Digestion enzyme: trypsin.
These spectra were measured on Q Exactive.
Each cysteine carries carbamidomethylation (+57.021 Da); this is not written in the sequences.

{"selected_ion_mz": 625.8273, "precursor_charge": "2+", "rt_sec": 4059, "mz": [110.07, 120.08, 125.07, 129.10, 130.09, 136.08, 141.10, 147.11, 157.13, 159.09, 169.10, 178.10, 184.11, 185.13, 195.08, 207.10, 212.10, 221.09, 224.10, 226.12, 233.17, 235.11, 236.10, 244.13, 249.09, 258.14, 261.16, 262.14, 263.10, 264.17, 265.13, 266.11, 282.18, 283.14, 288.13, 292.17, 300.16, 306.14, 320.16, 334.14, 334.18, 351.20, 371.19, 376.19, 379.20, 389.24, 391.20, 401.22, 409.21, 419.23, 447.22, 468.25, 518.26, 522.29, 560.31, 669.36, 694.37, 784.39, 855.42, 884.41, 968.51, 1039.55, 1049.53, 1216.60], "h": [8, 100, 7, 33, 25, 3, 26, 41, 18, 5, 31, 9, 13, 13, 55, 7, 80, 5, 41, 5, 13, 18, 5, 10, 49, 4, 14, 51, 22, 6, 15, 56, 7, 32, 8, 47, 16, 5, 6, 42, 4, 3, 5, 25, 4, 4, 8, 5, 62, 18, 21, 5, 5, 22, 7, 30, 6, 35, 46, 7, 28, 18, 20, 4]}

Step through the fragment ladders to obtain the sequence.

The uncharged mass of the precursor at m/z 625.8273 (2+) is 1249.640 Da.

The y series is read from the C-terminus and starts from water plus a proton (19.018):
y1 147.11: +128.09 = K
y2 262.14: +115.03 = D
y3 409.21: +147.07 = F
y4 522.29: +113.08 = L/I
y5 669.36: +147.07 = F
y6 784.39: +115.03 = D
y7 855.42: +71.03 = A
y8 968.51: +113.09 = L/I
y9 1039.55: +71.04 = A
Delta mass, final y ion to intact peptide (MH+): 211.10 = a gap (could be N + P, in either order)

b series, N-terminal end first, starting from the mass of a proton (1.007):
b2 212.10: +211.09 = a gap (could be N + P, in either order)
b3 283.14: +71.04 = A

These steps get as far as [211.09]ALADFLFDK, leaving the gaps open. Read L as L or I.

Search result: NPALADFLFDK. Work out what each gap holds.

211.09 Da is NP, whose residues add up to 211.096.
Calculated mass 1249.634 Da; observed 1249.640 Da.

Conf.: 99%
Ions assigned: 147.11 (y1), 262.14 (y2), 409.21 (y3), 522.29 (y4), 669.36 (y5), 784.39 (y6), 855.42 (y7), 968.51 (y8), 1039.55 (y9), 212.10 (b2), 283.14 (b3), 129.10 (y1-H2O), 130.09 (y1-NH3), 244.13 (y2-H2O), 391.20 (y3-H2O), 195.08 (b2-NH3), 265.13 (b3-H2O), 266.11 (b3-NH3), 379.20 (b4-NH3), 184.11 (a2), 141.10 (internal PA-CO), 157.13 (internal AL-CO), 169.10 (internal PA), 185.13 (internal AL), 233.17 (internal FL-CO), 235.11 (internal DF-CO), 261.16 (internal FL), 263.10 (internal DF), 282.18 (internal PAL), 300.16 (internal LAD), 334.14 (internal ADF), 371.19 (internal ALAD), 376.19 (internal DFL), 447.22 (internal LADF), 468.25 (internal PALAD), 120.08 (immonium F)